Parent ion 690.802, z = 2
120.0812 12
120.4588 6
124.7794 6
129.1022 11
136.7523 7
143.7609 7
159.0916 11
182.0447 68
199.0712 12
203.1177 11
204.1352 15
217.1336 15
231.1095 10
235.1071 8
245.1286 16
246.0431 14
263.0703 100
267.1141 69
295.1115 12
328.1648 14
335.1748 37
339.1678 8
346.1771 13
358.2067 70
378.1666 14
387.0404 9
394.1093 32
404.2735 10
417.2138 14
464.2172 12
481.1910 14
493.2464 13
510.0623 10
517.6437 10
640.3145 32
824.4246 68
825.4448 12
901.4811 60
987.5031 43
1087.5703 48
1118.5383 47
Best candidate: DM[Oxidation]MYALFSAMGK (near certain, 99%)
Chemical formula: C60H93N13O18S3
Backbone bonds with an ion: 7 of 11
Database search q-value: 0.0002
Ion assignments:
  120.0812 imm. F
  129.1022 y1-H2O
  199.0712 b2-CH4SO
  204.1352 y2
  263.0703 b2
  335.1748 y3
  394.1093 b3
  493.2464 y5
  640.3145 y6
  824.4246 y8
  987.5031 y9
  1118.5383 y10

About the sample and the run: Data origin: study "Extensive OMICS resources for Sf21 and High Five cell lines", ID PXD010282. The study's record names Spodoptera frugiperda and Trichoplusia ni. The sample: strain: High Five; material: cells; extract: tryptic peptides, high pH reversed-phase prefractionated; method: MaxQuant Andromeda peak list, HCD FTMS. Proteins were subjected to digestion with trypsin. The peak lists were processed by MaxQuant, which moves fragments of known charge to their 1+ m/z.